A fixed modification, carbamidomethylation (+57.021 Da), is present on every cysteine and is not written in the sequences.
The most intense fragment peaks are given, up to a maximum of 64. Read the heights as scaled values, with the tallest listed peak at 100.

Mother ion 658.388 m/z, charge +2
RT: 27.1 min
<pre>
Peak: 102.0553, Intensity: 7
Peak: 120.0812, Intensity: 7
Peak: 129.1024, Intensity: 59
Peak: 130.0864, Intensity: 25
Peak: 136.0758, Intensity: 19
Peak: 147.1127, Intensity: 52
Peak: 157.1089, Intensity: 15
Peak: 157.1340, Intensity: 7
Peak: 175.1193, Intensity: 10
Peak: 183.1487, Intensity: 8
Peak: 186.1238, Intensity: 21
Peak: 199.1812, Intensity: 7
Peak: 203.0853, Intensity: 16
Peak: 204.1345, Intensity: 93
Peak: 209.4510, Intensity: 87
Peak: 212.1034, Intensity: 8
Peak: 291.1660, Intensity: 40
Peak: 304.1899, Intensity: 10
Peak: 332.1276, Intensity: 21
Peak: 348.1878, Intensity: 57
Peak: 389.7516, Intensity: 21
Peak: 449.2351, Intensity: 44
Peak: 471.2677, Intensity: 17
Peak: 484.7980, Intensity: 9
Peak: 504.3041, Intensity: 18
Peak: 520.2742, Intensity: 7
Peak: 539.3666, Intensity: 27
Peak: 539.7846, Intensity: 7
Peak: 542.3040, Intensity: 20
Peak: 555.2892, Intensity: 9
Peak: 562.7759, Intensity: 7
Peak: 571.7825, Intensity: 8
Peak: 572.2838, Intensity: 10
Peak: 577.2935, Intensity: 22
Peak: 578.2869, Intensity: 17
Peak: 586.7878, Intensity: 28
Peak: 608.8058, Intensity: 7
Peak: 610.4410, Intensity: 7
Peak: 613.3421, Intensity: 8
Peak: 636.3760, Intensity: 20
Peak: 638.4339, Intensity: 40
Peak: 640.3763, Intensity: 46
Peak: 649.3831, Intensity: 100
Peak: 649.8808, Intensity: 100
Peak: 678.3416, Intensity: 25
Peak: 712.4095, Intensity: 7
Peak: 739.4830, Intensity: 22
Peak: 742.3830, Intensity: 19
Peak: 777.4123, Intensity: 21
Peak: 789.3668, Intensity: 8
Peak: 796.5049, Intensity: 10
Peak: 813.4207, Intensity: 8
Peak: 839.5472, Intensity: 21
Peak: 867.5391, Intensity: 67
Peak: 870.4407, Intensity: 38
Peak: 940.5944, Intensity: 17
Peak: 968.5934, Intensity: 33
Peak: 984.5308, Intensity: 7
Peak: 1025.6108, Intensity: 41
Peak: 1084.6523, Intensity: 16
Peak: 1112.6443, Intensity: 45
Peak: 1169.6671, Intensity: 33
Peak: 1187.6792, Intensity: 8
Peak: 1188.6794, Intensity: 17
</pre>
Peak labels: 147.11 [y_1], 204.13 [y_2], 291.17 [y_3], 348.19 [y_4], 449.24 [y_5], 520.27 [y_6], 577.29 [y_7], 678.34 [y_8], 777.41 [y_9], 539.37 [b_5], 638.43 [b_6], 739.48 [b_7], 796.50 [b_8], 867.54 [b_9], 968.59 [b_10], 484.80 [b_10(2+)], 1025.61 [b_11], 1112.64 [b_12], 1169.67 [b_13], 129.10 [y_1-18], 130.09 [y_1-17], 186.12 [y_2-18], 389.75 [b_8-18(2+)], 504.30 [b_11-18(2+)], 610.44 [a_6], 839.55 [a_9], 940.59 [a_10], 1084.65 [a_12], 649.38 [p-18(2+)], 649.88 [p-17(2+)]
Proposed peptides:
#1 RGLVIVTGATGSGK - 99%
Mods: none | Theoretical neutral mass: 1314.7619 Da | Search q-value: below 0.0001 | Protein: PilT/PilU family type 4a pilus ATPase (pilU, Q0K743) | Taxon: Cupriavidus necator
Likely also present: MAELGAEAAPAQR/2 at m/z 657.83, with 175.12 [y_1], 203.09 [b_2], 332.13 [b_3], 471.27 [y_4], 542.30 [y_5], 613.34 [y_6], 742.38 [y_7], 813.42 [y_8], 870.44 [y_9]

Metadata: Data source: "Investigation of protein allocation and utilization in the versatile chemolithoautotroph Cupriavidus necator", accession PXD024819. The sample derives from Cupriavidus necator H16. Recorded for this sample: strain: H16 (DSM 428); genome: GCA_000009285.2; material: whole cells; setting: chemostat steady state; medium: minimal medium, ammonium limitation (fructose carbon source); dilution rate: 0.25 per hour. enzyme=trypsin. Acquired on Q Exactive HF with HCD.